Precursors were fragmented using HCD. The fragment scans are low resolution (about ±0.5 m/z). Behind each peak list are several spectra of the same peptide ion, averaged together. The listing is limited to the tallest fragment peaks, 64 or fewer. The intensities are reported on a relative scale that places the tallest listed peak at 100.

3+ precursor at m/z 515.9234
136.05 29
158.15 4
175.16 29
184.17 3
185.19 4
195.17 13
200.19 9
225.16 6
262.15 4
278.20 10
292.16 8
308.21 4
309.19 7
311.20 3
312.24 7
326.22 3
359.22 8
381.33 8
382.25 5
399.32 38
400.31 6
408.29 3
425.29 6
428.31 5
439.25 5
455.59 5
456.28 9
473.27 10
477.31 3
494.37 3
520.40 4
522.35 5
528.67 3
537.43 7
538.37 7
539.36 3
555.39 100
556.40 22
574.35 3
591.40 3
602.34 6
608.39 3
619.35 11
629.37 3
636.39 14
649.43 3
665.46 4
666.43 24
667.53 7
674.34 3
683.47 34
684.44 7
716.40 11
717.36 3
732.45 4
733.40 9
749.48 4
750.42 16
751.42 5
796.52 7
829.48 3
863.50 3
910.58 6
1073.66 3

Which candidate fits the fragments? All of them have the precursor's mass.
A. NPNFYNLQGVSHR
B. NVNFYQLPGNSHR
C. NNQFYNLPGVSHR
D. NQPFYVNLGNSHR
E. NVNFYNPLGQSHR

Answer: A
Matching the b and y ions to the spectrum gives 19 for A, 7 for B, 9 for C, 8 for D and 7 for E.

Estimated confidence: confident
Fragment ions:
- y1+ +R, 175.16
- y2+ +H, 312.24
- y3+ +S, 399.32
- y3++, 200.19
- y5+ +GV, 555.39
- y5++, 278.20
- y6+ +Q, 683.47
- y7+ +L, 796.52
- y8+ +N, 910.58
- y9+ +Y, 1073.66
- y12++ +PNF, 716.40
- b3+ +NPN, 326.22
- b4+ +F, 473.27
- b5+ +Y, 636.39
- b6+ +N, 750.42
- b7+ +L, 863.50
- b10++ +QGV, 574.35
- y1-NH3+, 158.15
- y3-H2O+, 381.33
- y5-NH3+, 538.37
- y6-H2O+, 665.46
- y6-NH3+, 666.43
- b2-NH3+, 195.17
- b3-H2O+, 308.21
- b3-NH3+, 309.19
- b5-NH3+, 619.35
- b6-NH3+, 733.40
- a2+, 184.17
- imm Y, 136.05
- y3+ 13C, 400.31
- y5-NH3+ 13C, 539.36
- y5+ 13C, 556.40
- y6-NH3+ 13C, 667.53
- y6+ 13C, 684.44
- b6+ 13C, 751.42